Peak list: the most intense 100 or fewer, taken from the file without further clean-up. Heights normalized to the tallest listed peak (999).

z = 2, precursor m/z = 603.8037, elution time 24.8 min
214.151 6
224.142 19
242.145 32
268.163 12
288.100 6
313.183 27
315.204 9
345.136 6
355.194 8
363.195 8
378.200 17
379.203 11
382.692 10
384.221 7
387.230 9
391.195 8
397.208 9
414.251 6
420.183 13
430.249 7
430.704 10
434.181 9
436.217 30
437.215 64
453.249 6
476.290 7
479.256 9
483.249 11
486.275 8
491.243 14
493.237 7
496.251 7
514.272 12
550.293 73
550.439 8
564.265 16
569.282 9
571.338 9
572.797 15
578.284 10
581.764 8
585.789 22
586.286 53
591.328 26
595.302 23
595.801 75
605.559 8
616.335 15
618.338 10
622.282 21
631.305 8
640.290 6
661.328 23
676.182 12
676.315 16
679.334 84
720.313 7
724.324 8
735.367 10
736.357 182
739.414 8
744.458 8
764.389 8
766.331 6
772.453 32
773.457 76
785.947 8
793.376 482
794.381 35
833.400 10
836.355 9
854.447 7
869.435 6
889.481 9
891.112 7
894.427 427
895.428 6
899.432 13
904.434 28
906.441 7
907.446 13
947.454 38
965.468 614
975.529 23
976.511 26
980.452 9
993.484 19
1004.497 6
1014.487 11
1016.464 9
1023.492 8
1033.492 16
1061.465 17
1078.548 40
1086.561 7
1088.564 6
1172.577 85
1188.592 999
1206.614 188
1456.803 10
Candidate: QLATGGELFDR [confident]
Formula: C52H83N15O18
Calculated monoisotopic mass: 1205.6041 Da
Error: -9.3 ppm
Explained intensity: 49%
Backbone bonds with an ion: 8 of 10
Protein: calcium/calmodulin-dependent protein kinase (PDIGIT_LOCUS2111, A0A9W4U7H5)
Residues: 96-106
Organism: Periconia digitata
Observed mass: 1205.593 Da
Peptide ends: one end was not made by the enzyme
Residues whose order the peaks leave open: F9-R11
Marked peaks: 965.468 = y9, 793.376 = y7, 894.427 = y8, 736.357 = y6, 679.334 = y5, 550.293 = y4, 437.215 = y3, 1078.548 = y10, 947.454 = y9-H2O, 794.381 = y7 isotope, 242.145 = b2, 313.183 = b3, 595.302 = prec-NH3²⁺, 661.328 = y5-H2O, 224.142 = b2-H2O, 420.183 = y3-NH3, 1014.487 = b10-H2O, 397.208 = b4-NH3, 214.151 = a2, 640.290 = b7-NH3, 895.428 = y8 isotope, 345.136 = internal-TGGE, 453.249 = b5-H2O

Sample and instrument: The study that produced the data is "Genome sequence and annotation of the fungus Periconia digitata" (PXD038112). The sample is from Periconia digitata. The sample: strain: Y3 (CNCM I-4278); material: mycelium. Peptides were produced with trypsin as the protease. Mass spectrometer: timsTOF Pro.